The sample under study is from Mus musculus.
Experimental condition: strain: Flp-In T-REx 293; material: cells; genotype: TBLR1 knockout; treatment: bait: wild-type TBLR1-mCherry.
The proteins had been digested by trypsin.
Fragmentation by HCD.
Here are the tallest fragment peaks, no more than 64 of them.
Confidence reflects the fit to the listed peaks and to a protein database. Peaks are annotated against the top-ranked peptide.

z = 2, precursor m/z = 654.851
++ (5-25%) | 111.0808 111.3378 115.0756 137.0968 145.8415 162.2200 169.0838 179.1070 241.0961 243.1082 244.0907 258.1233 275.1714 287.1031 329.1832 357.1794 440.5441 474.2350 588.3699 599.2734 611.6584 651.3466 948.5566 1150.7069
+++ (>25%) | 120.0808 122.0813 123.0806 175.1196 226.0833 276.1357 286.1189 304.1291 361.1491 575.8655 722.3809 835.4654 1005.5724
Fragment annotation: y1 = 175.12 | y5 = 651.35 | y6 = 722.38 | y7 = 835.47 | y8 = 948.56 | y9 = 1005.57 | b2 = 304.13 | b3 = 361.15 | b4 = 474.24 | b2-H2O = 286.12 | b2-NH3 = 287.10 | a2 = 276.14 | F immonium = 120.08
Putative peptide: (ac)-NFGLIASFLER (confidence 70%)
Measured neutral mass: 1307.687 Da